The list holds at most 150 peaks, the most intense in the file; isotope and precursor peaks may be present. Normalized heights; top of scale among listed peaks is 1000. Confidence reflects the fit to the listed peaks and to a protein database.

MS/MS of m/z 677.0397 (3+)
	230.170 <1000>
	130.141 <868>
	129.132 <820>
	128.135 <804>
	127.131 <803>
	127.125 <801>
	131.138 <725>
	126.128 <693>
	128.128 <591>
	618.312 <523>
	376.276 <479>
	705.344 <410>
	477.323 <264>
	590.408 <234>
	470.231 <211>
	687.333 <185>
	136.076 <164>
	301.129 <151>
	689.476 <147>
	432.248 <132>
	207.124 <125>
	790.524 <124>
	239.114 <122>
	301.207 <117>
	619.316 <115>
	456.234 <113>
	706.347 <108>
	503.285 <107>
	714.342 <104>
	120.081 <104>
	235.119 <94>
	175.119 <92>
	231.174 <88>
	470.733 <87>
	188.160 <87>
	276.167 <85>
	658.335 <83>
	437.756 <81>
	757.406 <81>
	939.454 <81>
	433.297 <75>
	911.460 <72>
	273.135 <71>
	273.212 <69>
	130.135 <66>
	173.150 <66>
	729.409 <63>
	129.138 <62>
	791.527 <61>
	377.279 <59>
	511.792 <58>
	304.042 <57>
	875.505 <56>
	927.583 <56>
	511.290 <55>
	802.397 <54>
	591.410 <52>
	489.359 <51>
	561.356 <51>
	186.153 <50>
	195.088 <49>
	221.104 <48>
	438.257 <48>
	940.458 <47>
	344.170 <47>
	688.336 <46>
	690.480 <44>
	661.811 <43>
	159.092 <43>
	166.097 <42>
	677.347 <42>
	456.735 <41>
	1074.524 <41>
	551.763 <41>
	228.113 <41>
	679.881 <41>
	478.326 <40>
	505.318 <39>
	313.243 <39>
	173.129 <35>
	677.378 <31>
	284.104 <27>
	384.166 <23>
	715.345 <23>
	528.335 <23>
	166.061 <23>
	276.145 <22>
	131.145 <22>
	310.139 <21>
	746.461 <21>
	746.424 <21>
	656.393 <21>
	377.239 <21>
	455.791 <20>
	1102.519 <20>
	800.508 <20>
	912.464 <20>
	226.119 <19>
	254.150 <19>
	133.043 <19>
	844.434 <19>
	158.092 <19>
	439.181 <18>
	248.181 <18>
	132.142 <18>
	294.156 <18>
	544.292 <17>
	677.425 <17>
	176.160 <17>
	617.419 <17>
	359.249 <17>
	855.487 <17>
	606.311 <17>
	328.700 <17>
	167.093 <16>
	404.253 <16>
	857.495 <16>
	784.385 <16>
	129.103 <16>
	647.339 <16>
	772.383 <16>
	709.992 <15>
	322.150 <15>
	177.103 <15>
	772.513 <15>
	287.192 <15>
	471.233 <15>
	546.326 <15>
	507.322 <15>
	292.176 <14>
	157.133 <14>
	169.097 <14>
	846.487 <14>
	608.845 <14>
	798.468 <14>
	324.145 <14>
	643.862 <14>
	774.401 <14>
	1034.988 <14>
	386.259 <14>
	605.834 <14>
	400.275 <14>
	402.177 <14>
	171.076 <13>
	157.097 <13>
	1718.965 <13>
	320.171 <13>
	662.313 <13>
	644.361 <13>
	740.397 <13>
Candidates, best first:
* [TMT6plex]-AMADSPHYHTVLTK[TMT6plex], firm
Theoretical neutral mass: 2028.0868 Da; Precursor error: +5.1 ppm; Backbone bonds with an ion: 13 of 13; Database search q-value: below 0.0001
Annotation:
* 376.276 = y1
* 477.323 = y2
* 590.408 = y3
* 689.476 = y4
* 790.524 = y5
* 927.583 = y6
* 301.207 = b1
* 432.248 = b2
* 503.285 = b3
* 618.312 = b4
* 705.344 = b5
* 802.397 = b6
* 939.454 = b7
* 470.231 = b7^2
* 1102.519 = b8
* 551.763 = b8^2
* 359.249 = y1-NH3
* 287.192 = y3-NH3^2
* 772.513 = y5-H2O
* 687.333 = b5-H2O
* 784.385 = b6-H2O
* 661.811 = b10-H2O^2
* 273.212 = a1
* 404.253 = a2
* 677.347 = a5
* 774.401 = a6
* 911.460 = a7
* 1074.524 = a8
* 207.124 = int PH-CO
* 221.104 = int HT-H2O
* 235.119 = int PH
* 239.114 = int HT
* 273.135 = int HY-CO
* 301.129 = int HY
* 322.150 = int SPH
* 384.166 = int YHT-H2O
* 402.177 = int YHT
* 136.076 = imm Y
* 230.170 = cleaved tag
* 126.128 = reporter
* 127.125 = reporter
* 127.131 = reporter
* 128.128 = reporter
* 128.135 = reporter
* 129.132 = reporter
* 129.138 = reporter
* 130.135 = reporter
* 130.141 = reporter
* 131.138 = reporter
* 131.145 = reporter
* 132.142 = reporter 13C
* 231.174 = cleaved tag 13C
* 377.279 = y1 13C
* 470.733 = b7^2 13C
* 471.233 = b7^2 13C2
* 478.326 = y2 13C
* 591.410 = y3 13C
* 619.316 = b4 13C
* 662.313 = b10-H2O^2 13C
* 688.336 = b5-H2O 13C
* 690.480 = y4 13C
* 706.347 = b5 13C
* 791.527 = y5 13C
* 912.464 = a7 13C
* 940.458 = b7 13C

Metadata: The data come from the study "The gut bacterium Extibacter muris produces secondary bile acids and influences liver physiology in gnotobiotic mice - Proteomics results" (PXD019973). The sample was prepared from Mus musculus. Liver lysed in urea/CHAPS buffer, desalted, TMT-10-plex labelled; nano-UPLC (C18, 150 min gradient) on Q Exactive HF; search against mouse UniProt in ProteomeDiscoverer 2.2. Sample details: material: liver. The protease used was trypsin. The measurements were made on Q Exactive HF.